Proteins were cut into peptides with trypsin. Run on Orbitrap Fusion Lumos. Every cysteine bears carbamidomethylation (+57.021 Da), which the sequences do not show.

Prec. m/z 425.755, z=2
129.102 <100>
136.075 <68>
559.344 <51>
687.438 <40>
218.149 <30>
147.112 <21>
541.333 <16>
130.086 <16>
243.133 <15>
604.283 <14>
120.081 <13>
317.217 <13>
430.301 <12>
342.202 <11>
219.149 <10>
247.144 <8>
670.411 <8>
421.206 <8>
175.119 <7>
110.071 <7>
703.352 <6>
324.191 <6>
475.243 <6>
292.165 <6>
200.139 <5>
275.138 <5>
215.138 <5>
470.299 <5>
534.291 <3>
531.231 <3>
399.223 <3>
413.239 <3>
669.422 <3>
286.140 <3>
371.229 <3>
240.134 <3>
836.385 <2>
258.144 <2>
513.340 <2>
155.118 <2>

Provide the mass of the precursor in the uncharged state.
849.495 Da, which is the difference m/z − 1.00728 multiplied by 2.

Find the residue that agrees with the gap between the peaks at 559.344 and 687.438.
Difference 128.094, in line with lysine (K) (residue mass 128.095).

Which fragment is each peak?
147.112 y1 | 218.149 y2 | 317.217 y3 | 430.301 y4 | 559.344 y5 | 687.438 y6 | 292.165 b2 | 421.206 b3 | 534.291 b4 | 129.102 y1-H2O | 130.086 y1-NH3 | 200.139 y2-H2O | 541.333 y5-H2O | 669.422 y6-H2O | 670.411 y6-NH3 | 275.138 b2-NH3 | 215.138 internal EL-CO | 240.134 internal KE-H2O | 243.133 internal EL | 258.144 internal KE | 324.191 internal ELV-H2O | 342.202 internal ELV | 371.229 internal KEL | 413.239 internal ELVA | 470.299 internal KELV | 136.075 Imm-Y

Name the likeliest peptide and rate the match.
YKELVAK 0.99

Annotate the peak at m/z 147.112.
For m/z 147.112, the assignment is y1: the last residue (K), charge 1+.

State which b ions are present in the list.
b2, b3 and b4.